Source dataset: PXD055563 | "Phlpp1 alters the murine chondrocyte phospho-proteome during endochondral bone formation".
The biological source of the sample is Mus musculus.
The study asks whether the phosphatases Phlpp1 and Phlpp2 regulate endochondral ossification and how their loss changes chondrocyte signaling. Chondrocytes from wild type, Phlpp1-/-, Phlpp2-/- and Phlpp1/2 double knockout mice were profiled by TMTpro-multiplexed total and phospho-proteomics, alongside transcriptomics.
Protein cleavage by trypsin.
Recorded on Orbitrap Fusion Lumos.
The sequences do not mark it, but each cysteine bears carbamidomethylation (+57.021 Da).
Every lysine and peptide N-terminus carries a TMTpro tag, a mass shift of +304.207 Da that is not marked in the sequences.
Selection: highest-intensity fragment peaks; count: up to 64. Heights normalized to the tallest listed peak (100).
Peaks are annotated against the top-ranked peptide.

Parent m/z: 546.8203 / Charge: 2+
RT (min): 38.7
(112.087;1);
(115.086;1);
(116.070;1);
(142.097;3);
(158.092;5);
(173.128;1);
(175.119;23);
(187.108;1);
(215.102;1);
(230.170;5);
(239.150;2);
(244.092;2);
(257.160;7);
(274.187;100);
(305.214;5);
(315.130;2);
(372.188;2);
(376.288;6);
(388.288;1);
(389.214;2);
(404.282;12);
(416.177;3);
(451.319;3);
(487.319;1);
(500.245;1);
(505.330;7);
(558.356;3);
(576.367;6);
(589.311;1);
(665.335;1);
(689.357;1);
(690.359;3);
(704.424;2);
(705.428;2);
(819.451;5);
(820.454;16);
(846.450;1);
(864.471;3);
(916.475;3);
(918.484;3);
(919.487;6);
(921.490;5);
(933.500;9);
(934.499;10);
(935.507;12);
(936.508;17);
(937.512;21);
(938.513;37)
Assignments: 175.119: y1+ +R; 274.187: y2+ +V; 389.214: y3+ +D; 689.357: y6+ +TAQ; 404.282: b1+ +V; 505.330: b2+ +T; 576.367: b3+ +A; 704.424: b4+ +Q; 819.451: b5+ +D; 158.092: y1-NH3+; 257.160: y2-NH3+; 372.188: y3-NH3+; 500.245: y4-NH3+; 487.319: b2-H2O+; 558.356: b3-H2O+; 376.288: a1+; 187.108: DV-CO internal; 215.102: DV internal; 244.092: QD internal; 315.130: AQD internal; 416.177: TAQD internal; 112.087: immonium R-NH3; 305.214: cleaved tag
Rank 1: VTAQDVR
Confidence: 99%
Modifications: only the fixed ones
Chemical formula: C40[13C]7H82N12[15N]2O15
Calculated monoisotopic mass: 1091.6260 Da
Precursor error: +0.1 ppm
Cleavages seen: 6 of 6
From protein: Moesin (Msn, P26041)
Protein positions: 65-71
Organism: Mus musculus
Stretches of unproven order: none